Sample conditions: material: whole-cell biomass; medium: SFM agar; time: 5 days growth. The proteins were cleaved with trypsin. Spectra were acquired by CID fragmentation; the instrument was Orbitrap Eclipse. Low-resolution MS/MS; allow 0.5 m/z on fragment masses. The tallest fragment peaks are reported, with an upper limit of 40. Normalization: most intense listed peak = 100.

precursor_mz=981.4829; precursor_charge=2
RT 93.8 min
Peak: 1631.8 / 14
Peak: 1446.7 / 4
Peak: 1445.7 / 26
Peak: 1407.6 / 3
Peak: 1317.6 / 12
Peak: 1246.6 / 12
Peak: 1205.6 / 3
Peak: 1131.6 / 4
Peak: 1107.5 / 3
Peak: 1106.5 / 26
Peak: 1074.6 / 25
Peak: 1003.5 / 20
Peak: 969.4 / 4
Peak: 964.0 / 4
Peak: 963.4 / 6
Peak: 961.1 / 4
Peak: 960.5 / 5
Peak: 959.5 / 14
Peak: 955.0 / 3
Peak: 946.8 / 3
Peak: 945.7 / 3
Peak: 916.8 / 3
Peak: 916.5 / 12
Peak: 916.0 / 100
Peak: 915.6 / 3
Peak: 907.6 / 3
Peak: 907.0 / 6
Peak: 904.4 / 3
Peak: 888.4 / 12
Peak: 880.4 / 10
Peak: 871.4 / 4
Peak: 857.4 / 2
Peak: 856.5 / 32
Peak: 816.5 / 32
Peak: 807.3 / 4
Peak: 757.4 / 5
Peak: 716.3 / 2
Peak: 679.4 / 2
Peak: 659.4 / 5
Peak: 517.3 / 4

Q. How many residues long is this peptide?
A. Residues: 15.

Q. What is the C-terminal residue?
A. L/I, that is, leucine or isoleucine.

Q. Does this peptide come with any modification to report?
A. Yes. Modification list: a TMTpro tag on the N-terminus.

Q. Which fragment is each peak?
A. 517.3: y4, 716.3: y6 +AQ, 888.4: y8 +GD, 959.5: y9 +A, 1106.5: y10 +F, 1205.6: y11 +V, 1407.6: y13 +SD, 757.4: b4, 856.5: b5 +V, 1003.5: b6 +F, 1074.6: b7 +A, 1131.6: b8 +G, 1246.6: b9 +D, 1317.6: b10 +A, 1445.7: b11 +Q, 1631.8: b12 +W, 871.4: y8-NH3, 857.4: b5 13C, 960.5: y9 13C, 1107.5: y10 13C, 1446.7: b11 13C

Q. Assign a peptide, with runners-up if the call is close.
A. (+304.21)-SYSDVFAGDAQWQAL (almost certain)

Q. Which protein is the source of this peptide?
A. Aconitate hydratase (KY5_6133, A0A291QHG3), residues 620 to 634.

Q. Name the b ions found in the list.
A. b4, b5, b6, b7, b8, b9, b10, b11 and b12.

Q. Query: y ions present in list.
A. y4, y6, y8, y9, y10, y11 and y13.